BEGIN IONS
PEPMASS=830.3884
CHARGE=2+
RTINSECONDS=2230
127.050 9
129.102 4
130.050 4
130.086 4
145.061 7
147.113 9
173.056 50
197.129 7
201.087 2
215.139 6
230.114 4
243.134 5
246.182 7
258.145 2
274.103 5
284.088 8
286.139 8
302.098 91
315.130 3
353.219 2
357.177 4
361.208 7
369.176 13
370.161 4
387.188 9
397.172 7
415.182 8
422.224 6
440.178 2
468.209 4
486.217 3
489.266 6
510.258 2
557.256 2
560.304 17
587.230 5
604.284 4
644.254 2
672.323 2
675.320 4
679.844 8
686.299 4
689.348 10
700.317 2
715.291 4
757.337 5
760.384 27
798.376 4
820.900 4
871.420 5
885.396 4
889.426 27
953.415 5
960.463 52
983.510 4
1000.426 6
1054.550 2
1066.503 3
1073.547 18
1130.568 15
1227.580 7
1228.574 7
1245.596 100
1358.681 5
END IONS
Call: GDEIN[Deamidated]GLAEAEAQDVK [99%]
Modifications: deamidation on N5
Chemical formula: C68H110N18O30
Theoretical neutral mass: 1658.7635 Da
Error: -0.8 ppm
Matched intensity: 83%
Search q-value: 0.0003
Protein: Phosphoribosylamine--glycine ligase (purD, P74232)
Protein positions: 344-359
Order not shown by the fragments: G1-D2
Peak labels: 129.102 y1-H2O+, 130.086 y1-NH3+, 145.061 a2+, 147.113 y1+, 173.056 b2+, 201.087 internal AE, 215.139 internal EI-CO, 243.134 internal EI, 246.182 y2+, 274.103 a3+, 284.088 b3-H2O+, 286.139 internal IN[Deamidated]G, 302.098 b3+, 315.130 internal AQD, 357.177 internal N[Deamidated]GLA, 361.208 y3+, 387.188 a4+, 397.172 b4-H2O+, 415.182 b4+, 489.266 y4+, 560.304 y5+, 587.230 b6+, 672.323 y6-NH3+, 679.844 y13++, 689.348 y6+, 700.317 b7+, 760.384 y7+, 871.420 y8-H2O+, 889.426 y8+, 953.415 b10-H2O+, 960.463 y9+, 1073.547 y10+, 1130.568 y11+, 1227.580 y12-H2O+, 1228.574 y12-NH3+, 1245.596 y12+, 1358.681 y13+

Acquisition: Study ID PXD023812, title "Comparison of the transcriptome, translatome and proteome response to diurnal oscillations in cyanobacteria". Organism of origin: Synechocystis sp. PCC 6803 substr. GT-I. Recorded for this sample: strain: PCC 6803 substrain GT-I; material: cells; medium: BG-11; setting: turbidostat photobioreactor, artificial day-night light regime, 7% CO2. Digestion was done with trypsin. Spectra were acquired by HCD fragmentation; the instrument was Q Exactive HF.